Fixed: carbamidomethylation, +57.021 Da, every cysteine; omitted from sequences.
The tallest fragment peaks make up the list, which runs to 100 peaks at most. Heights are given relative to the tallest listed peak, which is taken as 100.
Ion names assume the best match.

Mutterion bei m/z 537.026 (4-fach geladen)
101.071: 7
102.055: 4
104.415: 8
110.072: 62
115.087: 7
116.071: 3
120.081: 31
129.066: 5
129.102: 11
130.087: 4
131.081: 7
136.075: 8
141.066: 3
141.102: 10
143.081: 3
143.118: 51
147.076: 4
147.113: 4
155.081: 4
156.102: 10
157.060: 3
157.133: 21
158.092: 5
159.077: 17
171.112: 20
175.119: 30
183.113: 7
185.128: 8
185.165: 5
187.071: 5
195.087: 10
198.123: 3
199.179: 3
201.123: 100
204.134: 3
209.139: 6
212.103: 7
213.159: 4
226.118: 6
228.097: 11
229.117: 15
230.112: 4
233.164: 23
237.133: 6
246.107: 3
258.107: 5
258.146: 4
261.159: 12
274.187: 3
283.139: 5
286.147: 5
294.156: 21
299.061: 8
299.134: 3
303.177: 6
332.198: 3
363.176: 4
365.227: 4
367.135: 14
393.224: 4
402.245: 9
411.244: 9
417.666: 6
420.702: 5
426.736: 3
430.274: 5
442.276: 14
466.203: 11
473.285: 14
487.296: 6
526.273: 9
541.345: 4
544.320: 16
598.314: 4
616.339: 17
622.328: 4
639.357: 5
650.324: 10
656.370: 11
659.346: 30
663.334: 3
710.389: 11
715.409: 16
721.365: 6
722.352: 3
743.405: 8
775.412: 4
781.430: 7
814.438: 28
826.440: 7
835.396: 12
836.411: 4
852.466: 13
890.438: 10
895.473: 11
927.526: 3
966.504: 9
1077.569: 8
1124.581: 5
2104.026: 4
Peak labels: 175.119 y1, 487.296 y4, 616.339 y5, 715.409 y6, 852.466 y7, 426.736 y7²⁺, 1077.569 y9, 229.117 b2, 158.092 y1-NH3, 201.123 a2, 294.156 VGH internal, 363.176 PQH internal, 393.224 VGHV internal, 101.071 immonium Q, 102.055 immonium E, 110.072 immonium H
Ranking:
1) DIVGHVM(ox)QATPQHVEQALR | good
Share of listed intensity explained: 30%
Measured neutral mass: 2144.075 Da
Stretches of unproven order: D1-I2, V3-T10, P11-Q12, Q16-L18
Further peaks fit a co-eluting peptide: GLSSAASAANAAIDHVR (3+, m/z 537.61): 171.112 b2, 258.146 b3, 274.187 y2, 411.244 y3, 526.273 y4, 639.357 y5, 710.389 y6, 781.430 y7, 895.473 y8, 966.504 y9, 1124.581 y11

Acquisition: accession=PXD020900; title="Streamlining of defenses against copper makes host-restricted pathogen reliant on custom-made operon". The sample under study is from Bordetella bronchiseptica. Peptides were generated by digestion with trypsin. Spectra from Q Exactive.